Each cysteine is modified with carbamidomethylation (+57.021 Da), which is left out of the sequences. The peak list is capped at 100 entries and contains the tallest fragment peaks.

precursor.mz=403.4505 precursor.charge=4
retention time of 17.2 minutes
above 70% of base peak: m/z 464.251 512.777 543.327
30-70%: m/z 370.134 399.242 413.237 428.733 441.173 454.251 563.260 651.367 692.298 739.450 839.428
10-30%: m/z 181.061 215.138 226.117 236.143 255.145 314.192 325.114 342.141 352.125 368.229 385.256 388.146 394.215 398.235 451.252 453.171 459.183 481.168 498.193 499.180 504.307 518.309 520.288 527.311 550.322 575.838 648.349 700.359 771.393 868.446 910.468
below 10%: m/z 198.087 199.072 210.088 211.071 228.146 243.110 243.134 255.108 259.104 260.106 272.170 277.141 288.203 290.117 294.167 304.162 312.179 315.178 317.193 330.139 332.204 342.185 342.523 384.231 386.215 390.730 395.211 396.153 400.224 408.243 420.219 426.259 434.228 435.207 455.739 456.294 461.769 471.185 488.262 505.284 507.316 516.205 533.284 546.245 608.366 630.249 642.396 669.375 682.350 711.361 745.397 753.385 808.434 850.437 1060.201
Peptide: ESGNAGAPAGMTVHRR
Conf.: 90%
Modifications: none
Formula: C64H107N25O22S
Intensity explained: 40%
Backbone bonds with an ion: 7 of 15
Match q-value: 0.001
Protein's organism: Leishmania mexicana
Precursor neutral mass: 1609.773 Da
Fragment matches:
mz,ion
199.07,b2-H2O
226.12,internal GAP
243.11,internal GNA
259.10,internal SGN
260.11,internal AGM
290.12,internal GMT
314.19,y2-NH3
330.14,internal SGNA
342.19,y9+++
342.52,y9+++ isotope
370.13,b4-H2O
388.15,b4
400.22,y6++
420.22,y7-NH3++
428.73,y7++
441.17,b5-H2O
451.25,y3-NH3
455.74,y8-NH3++
459.18,b5
464.25,y8++
498.19,b6-H2O
499.18,b6-NH3
512.78,y9++
516.21,b6
550.32,y4-NH3
651.37,y5-NH3
839.43,y7-NH3
910.47,y8-NH3

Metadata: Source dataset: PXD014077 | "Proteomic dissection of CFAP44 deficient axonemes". In terms of species, the sample is from Leishmania mexicana MHOM/GT/2001/U1103. The sample: strain: MHOM/GT/2001/U1103 Cas9 T7; material: flagellar skeletons (axonemes) of promastigotes; genotype: parental (Cas9 T7); extract: detergent- and salt-insoluble flagellar skeleton fraction. Protein cleavage by trypsin. Spectra were recorded on Q Exactive using HCD fragmentation.